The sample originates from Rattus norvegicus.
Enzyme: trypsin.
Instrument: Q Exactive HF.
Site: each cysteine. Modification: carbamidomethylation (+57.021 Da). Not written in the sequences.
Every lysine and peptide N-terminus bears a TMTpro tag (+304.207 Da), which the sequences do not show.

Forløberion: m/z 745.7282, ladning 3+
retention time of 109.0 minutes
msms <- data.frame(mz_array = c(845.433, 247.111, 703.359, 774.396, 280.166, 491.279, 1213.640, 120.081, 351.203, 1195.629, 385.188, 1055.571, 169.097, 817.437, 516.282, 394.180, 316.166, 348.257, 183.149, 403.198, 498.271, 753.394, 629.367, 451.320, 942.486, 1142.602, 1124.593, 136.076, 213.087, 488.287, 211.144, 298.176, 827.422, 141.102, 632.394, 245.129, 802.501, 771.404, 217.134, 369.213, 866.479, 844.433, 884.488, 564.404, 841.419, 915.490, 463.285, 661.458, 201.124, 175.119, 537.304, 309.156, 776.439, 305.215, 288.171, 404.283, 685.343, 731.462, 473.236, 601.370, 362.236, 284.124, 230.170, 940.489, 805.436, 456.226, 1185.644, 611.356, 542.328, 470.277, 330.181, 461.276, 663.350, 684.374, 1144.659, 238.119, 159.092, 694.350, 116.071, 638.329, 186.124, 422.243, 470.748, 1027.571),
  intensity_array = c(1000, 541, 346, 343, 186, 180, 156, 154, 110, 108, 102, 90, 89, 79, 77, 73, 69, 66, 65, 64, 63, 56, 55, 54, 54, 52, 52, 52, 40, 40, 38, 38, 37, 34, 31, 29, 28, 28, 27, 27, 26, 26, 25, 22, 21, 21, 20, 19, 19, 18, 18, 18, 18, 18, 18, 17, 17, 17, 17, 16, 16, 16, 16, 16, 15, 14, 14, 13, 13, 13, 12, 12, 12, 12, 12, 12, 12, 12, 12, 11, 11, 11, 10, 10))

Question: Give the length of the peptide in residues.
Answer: It contains 19 residues.

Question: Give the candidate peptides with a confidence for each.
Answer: GEPDAAPLSAPAFSLIFPM
How sure: firm, 99%

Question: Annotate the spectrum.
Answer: 120.081 (immonium F), 141.102 (AP-CO internal), 169.097 (AP internal), 183.149 (PL-CO internal), 201.124 (LS internal), 211.144 (PL internal), 213.087 (PD internal), 217.134 (FP-CO internal), 245.129 (FP internal), 247.111 (y2), 280.166 (PLS-H2O internal), 284.124 (PDA internal), 298.176 (PLS internal), 305.215 (tag ion), 316.166 (PAF internal), 362.236 (b1), 369.213 (APLS internal), 394.180 (y3), 403.198 (PAFS internal), 461.276 (FSLI internal), 463.285 (a2), 491.279 (b2), 516.282 (PAFSL internal), 537.304 (PLSAPA internal), 629.367 (PAFSLI internal), 685.343 (b4-H2O), 703.359 (b4), 774.396 (b5), 817.437 (a6), 827.422 (b6-H2O), 845.433 (b6), 942.486 (b7), 1027.571 (a8), 1055.571 (b8), 1124.593 (b9-H2O), 1142.602 (b9), 1185.644 (a10), 1195.629 (b10-H2O), 1213.640 (b10)

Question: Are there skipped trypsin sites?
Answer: No missed sites.

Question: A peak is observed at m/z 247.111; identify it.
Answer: The peak at m/z 247.111 comes from y2, that is, the last 2 residues (PM), charge 1+.